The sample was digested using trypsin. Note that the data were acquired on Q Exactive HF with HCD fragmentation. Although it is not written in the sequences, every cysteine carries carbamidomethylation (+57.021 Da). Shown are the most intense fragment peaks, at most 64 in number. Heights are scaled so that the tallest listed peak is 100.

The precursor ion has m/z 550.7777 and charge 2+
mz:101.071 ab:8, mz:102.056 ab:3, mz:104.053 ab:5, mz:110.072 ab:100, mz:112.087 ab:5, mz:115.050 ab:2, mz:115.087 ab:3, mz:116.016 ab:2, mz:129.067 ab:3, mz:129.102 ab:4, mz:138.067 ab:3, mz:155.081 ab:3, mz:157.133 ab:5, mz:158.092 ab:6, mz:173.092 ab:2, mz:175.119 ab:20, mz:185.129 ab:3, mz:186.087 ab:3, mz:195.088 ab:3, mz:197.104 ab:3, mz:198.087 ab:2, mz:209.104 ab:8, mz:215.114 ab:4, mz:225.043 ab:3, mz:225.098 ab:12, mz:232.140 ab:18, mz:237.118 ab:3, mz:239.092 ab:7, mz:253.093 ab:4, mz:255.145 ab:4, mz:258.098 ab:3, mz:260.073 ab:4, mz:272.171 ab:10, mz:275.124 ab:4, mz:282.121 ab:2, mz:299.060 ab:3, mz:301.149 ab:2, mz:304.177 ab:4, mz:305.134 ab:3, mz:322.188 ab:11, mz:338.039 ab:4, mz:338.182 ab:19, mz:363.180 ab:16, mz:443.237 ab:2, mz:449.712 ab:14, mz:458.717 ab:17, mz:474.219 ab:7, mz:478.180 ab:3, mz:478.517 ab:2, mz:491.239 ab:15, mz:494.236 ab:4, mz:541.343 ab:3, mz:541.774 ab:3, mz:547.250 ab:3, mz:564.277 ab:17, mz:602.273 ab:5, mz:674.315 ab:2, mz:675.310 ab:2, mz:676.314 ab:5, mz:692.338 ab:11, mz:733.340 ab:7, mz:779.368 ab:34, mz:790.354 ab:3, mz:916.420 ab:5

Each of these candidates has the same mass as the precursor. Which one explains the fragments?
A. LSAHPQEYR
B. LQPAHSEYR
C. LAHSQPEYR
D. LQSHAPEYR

Choice C, LAHSQPEYR.

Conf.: 99%
Fragment matches: imm. Q = 101.071, imm. E = 102.056, imm. H = 110.072, imm. R-NH3 = 112.087, a2 = 157.133, y1-NH3 = 158.092, y1 = 175.119, b2 = 185.129, internal HS-CO = 197.104, internal AH = 209.104, internal HS = 225.098, b3-H2O = 304.177, b3 = 322.188, y2 = 338.182, y7-H2O 2+ = 449.712, y7 2+ = 458.717, y8 2+ = 494.236, prec-H2O 2+ = 541.774, y4-NH3 = 547.250, y4 = 564.277, y5-NH3 = 675.310, y5 = 692.338, y6 = 779.368, y7 = 916.420